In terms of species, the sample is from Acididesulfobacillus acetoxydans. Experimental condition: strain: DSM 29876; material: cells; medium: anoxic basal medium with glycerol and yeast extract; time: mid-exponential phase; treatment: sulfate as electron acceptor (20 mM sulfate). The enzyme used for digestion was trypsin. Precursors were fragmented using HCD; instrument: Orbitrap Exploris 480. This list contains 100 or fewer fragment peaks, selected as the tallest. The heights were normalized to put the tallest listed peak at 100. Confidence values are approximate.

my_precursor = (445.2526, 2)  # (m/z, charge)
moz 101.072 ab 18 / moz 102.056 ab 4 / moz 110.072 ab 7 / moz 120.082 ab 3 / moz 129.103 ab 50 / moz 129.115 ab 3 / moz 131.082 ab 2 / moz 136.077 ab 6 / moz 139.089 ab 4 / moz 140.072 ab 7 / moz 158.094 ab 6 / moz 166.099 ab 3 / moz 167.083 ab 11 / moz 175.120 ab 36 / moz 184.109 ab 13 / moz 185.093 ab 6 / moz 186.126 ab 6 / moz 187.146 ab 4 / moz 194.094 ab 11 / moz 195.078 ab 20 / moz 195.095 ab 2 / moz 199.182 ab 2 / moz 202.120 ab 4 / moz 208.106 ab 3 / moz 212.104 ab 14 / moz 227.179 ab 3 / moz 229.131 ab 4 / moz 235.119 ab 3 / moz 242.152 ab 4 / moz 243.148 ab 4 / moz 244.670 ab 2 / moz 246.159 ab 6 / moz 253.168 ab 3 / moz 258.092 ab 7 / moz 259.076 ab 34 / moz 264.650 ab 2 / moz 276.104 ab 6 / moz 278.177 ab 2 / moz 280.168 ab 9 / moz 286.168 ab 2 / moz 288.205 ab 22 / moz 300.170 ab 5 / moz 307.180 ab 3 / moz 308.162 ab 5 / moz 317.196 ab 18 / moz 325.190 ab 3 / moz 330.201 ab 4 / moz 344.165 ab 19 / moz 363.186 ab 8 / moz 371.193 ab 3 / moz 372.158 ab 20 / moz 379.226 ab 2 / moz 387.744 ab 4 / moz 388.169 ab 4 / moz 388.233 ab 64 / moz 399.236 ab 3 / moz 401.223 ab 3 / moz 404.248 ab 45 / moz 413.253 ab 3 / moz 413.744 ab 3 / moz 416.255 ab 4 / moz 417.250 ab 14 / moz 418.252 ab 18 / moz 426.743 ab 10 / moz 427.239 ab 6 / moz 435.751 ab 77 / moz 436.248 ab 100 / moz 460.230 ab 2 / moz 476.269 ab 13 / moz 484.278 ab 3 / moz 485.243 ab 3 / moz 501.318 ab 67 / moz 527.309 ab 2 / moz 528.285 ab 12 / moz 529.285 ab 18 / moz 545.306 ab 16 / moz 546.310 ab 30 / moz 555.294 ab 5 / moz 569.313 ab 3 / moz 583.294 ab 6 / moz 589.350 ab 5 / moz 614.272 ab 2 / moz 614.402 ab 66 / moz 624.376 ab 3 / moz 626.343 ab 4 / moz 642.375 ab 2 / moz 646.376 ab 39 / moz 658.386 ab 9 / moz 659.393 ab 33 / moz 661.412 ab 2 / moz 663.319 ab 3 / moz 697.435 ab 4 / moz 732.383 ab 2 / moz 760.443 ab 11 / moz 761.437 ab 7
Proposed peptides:
1. QM(ox)ILAAAR (0.99)
Calculated mass: 888.4851 Da
Cleavages seen: 7 of 7
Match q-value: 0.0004
Observed mass: 888.491 Da
What each peak is: a1 = 101.072; imm(R) = 129.115; y1-NH3 = 158.094; y1 = 175.120; int(IL-CO) = 199.182; b2-CH4SO = 212.104; int(IL) = 227.179; y2-NH3 = 229.131; y2 = 246.159; b2-H2O = 258.092; b2-NH3 = 259.076; b2 = 276.104; y3-NH3 = 300.170; y3 = 317.196; b3-CH4SO = 325.190; b3-NH3 = 372.158; y4 = 388.233; precursor-CH4SO++ = 413.253; precursor-H2O++ = 436.248; b4-NH3 = 485.243; y5 = 501.318; b5-H2O = 555.294; y6 = 614.402; b6-H2O = 626.343; y7 = 761.437